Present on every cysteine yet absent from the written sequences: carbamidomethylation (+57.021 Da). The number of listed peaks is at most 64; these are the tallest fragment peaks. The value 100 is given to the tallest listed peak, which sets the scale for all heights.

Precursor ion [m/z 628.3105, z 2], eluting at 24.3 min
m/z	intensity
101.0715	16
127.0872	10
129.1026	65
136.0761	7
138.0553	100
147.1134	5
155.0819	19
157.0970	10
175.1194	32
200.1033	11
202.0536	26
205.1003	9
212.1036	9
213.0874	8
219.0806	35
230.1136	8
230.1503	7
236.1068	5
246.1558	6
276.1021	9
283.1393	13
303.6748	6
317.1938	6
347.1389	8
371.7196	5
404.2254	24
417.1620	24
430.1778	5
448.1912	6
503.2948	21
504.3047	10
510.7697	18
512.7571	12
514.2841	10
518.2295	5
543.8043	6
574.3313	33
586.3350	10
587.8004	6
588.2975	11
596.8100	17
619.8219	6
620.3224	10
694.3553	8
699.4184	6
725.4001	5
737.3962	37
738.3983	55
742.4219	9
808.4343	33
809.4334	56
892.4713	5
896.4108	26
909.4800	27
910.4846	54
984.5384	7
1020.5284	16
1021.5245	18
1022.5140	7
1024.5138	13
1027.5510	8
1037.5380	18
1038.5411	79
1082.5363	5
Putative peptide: AM[Oxidation]QTAYAVSAAR
Confidence in the match: very high
Also possible: none in contention
Modifications: oxidation on M2; Theoretical neutral mass: 1254.6027 Da; Mass error: +3.0 ppm; Intensity explained: 31%; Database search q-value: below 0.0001; Observed mass: 1254.606 Da
Peaks accounted for:
101.0715	16	imm Q
127.0872	10	?
129.1026	65	?
136.0761	7	imm Y
138.0553	100	?
147.1134	5	?
155.0819	19	b2-CH4SO+
157.0970	10	?
175.1194	32	y1+
200.1033	11	?
202.0536	26	?
205.1003	9	?
212.1036	9	internal SAA-H2O
213.0874	8	?
219.0806	35	b2+
230.1136	8	internal SAA
230.1503	7	?
236.1068	5	?
246.1558	6	y2+
276.1021	9	?
283.1393	13	b3-CH4SO+
303.6748	6	?
317.1938	6	y3+
347.1389	8	b3+
371.7196	5	?
404.2254	24	y4+
417.1620	24	?
430.1778	5	b4-H2O+
448.1912	6	b4+
503.2948	21	y5+
504.3047	10	?
510.7697	18	?
512.7571	12	?
514.2841	10	?
518.2295	5	?
543.8043	6	?
574.3313	33	y6+
586.3350	10	?
587.8004	6	?
588.2975	11	?
596.8100	17	?
619.8219	6	?
620.3224	10	?
694.3553	8	?
699.4184	6	?
725.4001	5	?
737.3962	37	y7+
738.3983	55	?
742.4219	9	?
808.4343	33	y8+
809.4334	56	?
892.4713	5	?
896.4108	26	?
909.4800	27	y9+
910.4846	54	?
984.5384	7	?
1020.5284	16	?
1021.5245	18	?
1022.5140	7	?
1024.5138	13	?
1027.5510	8	?
1037.5380	18	y10+
1038.5411	79	?
1082.5363	5	?

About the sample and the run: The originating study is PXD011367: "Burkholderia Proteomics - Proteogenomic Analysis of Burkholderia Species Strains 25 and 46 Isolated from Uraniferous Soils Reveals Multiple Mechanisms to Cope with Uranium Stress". Species of origin: Burkholderia sp. H5.7(2011). Sample conditions: strain: SRS-46; genome: SAMN08567954; material: cells; treatment: untreated (no uranium); dose: 0 µM uranium; time: 1 day; medium: 4 M medium with 0.04% yeast extract. Peptides were generated by digestion with trypsin. Instrument = Q Exactive.